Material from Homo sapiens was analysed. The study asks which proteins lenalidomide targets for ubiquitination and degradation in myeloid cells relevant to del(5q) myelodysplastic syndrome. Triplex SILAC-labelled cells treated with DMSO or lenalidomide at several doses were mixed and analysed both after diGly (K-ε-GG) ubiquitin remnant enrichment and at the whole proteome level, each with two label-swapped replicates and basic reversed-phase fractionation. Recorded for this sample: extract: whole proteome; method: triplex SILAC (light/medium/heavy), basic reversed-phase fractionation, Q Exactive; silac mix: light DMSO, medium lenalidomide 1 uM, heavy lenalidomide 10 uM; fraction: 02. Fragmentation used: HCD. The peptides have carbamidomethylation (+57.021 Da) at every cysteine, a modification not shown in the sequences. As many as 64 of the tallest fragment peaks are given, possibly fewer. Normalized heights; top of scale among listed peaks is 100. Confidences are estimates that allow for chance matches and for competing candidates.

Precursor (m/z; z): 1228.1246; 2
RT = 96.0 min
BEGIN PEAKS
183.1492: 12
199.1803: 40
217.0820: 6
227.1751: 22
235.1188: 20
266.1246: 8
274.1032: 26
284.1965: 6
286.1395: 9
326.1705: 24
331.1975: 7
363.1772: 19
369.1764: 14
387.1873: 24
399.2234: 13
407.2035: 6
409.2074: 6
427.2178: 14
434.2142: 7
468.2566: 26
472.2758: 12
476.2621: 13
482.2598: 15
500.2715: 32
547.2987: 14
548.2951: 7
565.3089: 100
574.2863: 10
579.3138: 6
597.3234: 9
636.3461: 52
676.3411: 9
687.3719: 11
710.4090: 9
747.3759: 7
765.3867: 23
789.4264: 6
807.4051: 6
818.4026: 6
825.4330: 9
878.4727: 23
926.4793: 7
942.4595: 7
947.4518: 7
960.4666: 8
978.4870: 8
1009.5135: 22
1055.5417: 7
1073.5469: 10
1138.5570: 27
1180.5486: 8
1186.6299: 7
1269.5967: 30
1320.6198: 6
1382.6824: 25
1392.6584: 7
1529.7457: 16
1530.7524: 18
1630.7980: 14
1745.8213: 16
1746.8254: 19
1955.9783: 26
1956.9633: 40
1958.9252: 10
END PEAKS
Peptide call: LIGDTPIDTFLMEMLEAPHQLA 90%
Mods: none
Molecular formula: C110H175N25O34S2
Calculated mass: 2454.2175 Da
Bond coverage: 18 of 21
Taxon: Homo sapiens
Measured neutral mass: 2454.235 Da
Order taken from the database: Q20-A22
Peak identities: 199.1803 (a2+); 217.0820 (internal DT); 227.1751 (b2+); 235.1188 (internal PH); 266.1246 (internal HQ); 274.1032 (internal GDT); 284.1965 (b3+); 286.1395 (internal IGD); 326.1705 (internal PID); 331.1975 (y3+); 363.1772 (internal PHQ); 387.1873 (internal IGDT); 399.2234 (b4+); 427.2178 (internal DTPI); 434.2142 (internal APHQ); 468.2566 (y4+); 472.2758 (a5+); 476.2621 (internal PHQL); 482.2598 (b5-H2O+); 500.2715 (b5+); 565.3089 (y5+); 574.2863 (internal PIDTF); 579.3138 (b6-H2O+); 597.3234 (b6+); 636.3461 (y6+); 687.3719 (internal PIDTFL); 710.4090 (b7+); 747.3759 (y7-H2O+); 765.3867 (y7+); 825.4330 (b8+); 878.4727 (y8+); 926.4793 (b9+); 978.4870 (y17++); 1009.5135 (y9+); 1055.5417 (b10-H2O+); 1073.5469 (b10+); 1138.5570 (y10+); 1186.6299 (b11+); 1269.5967 (y11+); 1382.6824 (y12+); 1529.7457 (y13+); 1530.7524 (y13+ isotope); 1630.7980 (y14+); 1745.8213 (y15+); 1746.8254 (y15+ isotope)